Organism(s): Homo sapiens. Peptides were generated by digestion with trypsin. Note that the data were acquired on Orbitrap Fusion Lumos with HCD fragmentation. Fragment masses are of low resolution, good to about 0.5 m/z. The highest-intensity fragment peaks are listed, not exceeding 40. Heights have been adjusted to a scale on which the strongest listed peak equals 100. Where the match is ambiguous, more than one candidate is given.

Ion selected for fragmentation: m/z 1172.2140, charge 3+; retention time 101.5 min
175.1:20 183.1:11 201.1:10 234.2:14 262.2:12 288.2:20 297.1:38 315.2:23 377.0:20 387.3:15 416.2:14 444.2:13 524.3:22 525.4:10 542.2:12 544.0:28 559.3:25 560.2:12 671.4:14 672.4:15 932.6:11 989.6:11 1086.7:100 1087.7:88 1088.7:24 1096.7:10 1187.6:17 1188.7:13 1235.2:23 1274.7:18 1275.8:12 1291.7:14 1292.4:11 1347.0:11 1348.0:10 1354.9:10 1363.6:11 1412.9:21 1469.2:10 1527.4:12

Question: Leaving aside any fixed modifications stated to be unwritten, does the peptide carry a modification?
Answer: No.

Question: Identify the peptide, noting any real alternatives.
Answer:
1) EANFDINQLYDCNWVVVNCSTPGNFFHVLR - firm, 99%

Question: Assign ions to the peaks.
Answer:
175.1  y1
183.1  b2-H2O
201.1  b2
288.2  y2
297.1  b3-H2O
315.2  b3
387.3  y3
444.2  b4-H2O
524.3  y4
544.0  y9++
559.3  b5-H2O
671.4  y5
672.4  b6-H2O
932.6  y7
989.6  y8
1086.7  y9
1096.7  y19++
1187.6  y10
1188.7  y10 isotope
1274.7  y11
1275.8  y11 isotope
1292.4  y22++ or b23++
1527.4  y26++

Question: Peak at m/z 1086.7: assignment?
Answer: The ion at m/z 1086.7 is y9, corresponding to the last 9 residues (PGNFFHVLR), charge 1+.